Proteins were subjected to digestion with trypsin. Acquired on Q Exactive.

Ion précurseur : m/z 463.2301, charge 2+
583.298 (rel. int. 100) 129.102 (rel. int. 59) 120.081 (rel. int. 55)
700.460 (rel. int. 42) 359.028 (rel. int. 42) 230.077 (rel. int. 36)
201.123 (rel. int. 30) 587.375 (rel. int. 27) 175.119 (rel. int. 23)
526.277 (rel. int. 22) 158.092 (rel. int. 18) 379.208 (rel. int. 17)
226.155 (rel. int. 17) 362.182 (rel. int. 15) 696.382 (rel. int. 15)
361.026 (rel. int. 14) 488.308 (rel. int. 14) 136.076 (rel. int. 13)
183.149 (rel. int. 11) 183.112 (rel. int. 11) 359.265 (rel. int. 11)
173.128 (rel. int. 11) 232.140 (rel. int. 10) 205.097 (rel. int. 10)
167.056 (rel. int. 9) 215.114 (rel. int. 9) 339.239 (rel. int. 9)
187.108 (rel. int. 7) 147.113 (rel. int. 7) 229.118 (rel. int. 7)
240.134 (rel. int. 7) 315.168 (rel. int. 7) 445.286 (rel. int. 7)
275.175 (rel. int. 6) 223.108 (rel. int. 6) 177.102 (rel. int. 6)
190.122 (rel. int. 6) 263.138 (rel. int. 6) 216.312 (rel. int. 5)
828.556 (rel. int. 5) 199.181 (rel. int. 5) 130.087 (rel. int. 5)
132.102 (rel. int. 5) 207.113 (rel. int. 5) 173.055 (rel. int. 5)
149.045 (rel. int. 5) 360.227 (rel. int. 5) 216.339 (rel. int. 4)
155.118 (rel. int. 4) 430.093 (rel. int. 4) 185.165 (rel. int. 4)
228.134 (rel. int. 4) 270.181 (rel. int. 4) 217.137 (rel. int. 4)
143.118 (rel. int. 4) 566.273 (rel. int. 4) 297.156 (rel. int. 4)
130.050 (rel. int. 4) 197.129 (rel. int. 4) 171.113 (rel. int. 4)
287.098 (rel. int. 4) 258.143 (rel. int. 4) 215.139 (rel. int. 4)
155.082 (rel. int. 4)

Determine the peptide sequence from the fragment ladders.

The neutral mass is 924.446 Da for the 2+ precursor at m/z 463.2301.

From a start of water plus a proton (19.018), the y ions read from the C-terminal end:
y1 175.119: +156.101 = R
y2 232.140: +57.021 = G
y3 379.208: +147.068 = F
y4 526.277: +147.069 = F
y5 583.298: +57.021 = G
y6 696.382: +113.084 = L/I
What remains between the final y ion and the whole peptide (MH+)? 229.07 = maybe D + N; order not shown

Result: (229.07 Da)LGFFGR, incomplete where a mass is shown. Read L as L or I.

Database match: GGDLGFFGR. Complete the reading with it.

The gap of 229.07 is GGD, calculated 229.070.
Its calculated mass is 924.445 Da, and the precursor gives 924.446.

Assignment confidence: 95%
Explained peaks:
  175.119 y1
  232.140 y2
  379.208 y3
  526.277 y4
  583.298 y5
  696.382 y6
  230.077 b3
  158.092 y1-17
  215.114 y2-17
  362.182 y3-17
  566.273 y5-17
  120.081 imm(F)